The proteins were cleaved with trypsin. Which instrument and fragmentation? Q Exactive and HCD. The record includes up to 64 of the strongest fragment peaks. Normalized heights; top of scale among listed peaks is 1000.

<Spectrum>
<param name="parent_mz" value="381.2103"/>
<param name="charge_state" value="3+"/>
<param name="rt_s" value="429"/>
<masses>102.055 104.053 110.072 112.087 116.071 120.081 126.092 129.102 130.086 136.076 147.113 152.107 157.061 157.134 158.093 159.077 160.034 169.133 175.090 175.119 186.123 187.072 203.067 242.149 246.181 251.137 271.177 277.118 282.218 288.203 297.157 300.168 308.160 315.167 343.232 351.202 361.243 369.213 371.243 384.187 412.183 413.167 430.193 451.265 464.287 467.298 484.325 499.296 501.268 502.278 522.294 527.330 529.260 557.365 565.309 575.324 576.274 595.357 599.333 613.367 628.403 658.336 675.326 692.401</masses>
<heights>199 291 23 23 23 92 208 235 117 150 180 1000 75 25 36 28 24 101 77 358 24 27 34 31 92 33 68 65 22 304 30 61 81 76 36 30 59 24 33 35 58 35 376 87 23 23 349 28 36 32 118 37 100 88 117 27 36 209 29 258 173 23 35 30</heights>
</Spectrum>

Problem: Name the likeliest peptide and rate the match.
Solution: KGEDVEK(cr)LR
Est. probability: 0.99
Alternatives: nothing close

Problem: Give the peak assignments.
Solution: 430.19 b4 | 175.12 y1 | 484.33 y3 | 288.20 y2 | 613.37 y4 | 595.36 y4-18 | 102.06 imm(E) | 529.26 b5 | 315.17 b3 | 271.18 y2-17 | 412.18 b4-18 | 158.09 y1-17 | 501.27 a5 | 413.17 b4-17 | 297.16 b3-18 | 186.12 b2 | 467.30 y3-17 | 112.09 imm(R-17)

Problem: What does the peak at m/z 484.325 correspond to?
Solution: Ion y3 is the peak at m/z 484.325: the last 3 residues (KLR), charge 1+.

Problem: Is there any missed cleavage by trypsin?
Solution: No cut occurred after K1, so the count is 1.